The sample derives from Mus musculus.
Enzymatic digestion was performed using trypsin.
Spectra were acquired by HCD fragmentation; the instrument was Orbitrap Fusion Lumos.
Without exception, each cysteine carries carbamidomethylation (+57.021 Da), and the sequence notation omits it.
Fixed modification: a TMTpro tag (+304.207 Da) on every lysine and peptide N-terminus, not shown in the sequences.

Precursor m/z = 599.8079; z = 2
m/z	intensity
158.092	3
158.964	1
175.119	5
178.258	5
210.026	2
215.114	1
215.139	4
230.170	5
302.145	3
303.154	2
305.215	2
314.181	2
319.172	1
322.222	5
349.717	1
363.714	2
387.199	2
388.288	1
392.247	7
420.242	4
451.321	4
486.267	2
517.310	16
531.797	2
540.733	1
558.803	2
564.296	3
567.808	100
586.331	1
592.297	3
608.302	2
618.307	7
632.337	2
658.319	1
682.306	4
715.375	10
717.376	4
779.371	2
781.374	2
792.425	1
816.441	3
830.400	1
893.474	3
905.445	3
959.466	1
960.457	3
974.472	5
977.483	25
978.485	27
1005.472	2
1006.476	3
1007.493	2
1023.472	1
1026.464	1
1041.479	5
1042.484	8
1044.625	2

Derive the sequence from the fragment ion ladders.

Converting the precursor at m/z 599.8079 (2+) to neutral mass gives 1197.601 Da.

The y ions, taken from the C-terminus, build up from water plus a proton (19.018):
y1 175.119: +156.101 = R
y3 319.172: +144.053 = perhaps G + S (order unknown)
y5 517.310: +198.138 = maybe V + V
y6 632.337: +115.027 = D
y7 779.371: +147.034 = M(+15.99)
Last y ion to whole peptide (MH+): 419.24 = D with the terminal +304.21

b ions, from the N-terminus, starting at a proton (1.007):
b1 420.242: +419.235 = D with the terminal +304.21
b3 682.306: +262.064 = perhaps D + M(+15.99), or M + M (order unknown)
b4 781.374: +99.068 = V

From b 781.374, y 319.172 and the neutral mass: 99.07 = V

What the steps support is DM(ox)DVV[gap 144.053]R; they leave the rest open.

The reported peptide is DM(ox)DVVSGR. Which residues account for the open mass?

- SG: calculated 144.053, observed 144.053
Total: 1197.598 Da calculated, 1197.601 Da from the precursor.

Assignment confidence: 99%
Fragment annotation:
175.119,y1
319.172,y3
517.310,y5
632.337,y6
779.371,y7
420.242,b1
682.306,b3
781.374,b4
158.092,y1-NH3
215.114,y2-NH3
302.145,y3-NH3
715.375,y7-CH4SO
618.307,b3-CH4SO
717.376,b4-CH4SO
816.441,b5-CH4SO
1006.476,b7-H2O
392.247,a1
567.808,parent-CH4SO 2+
305.215,whole tag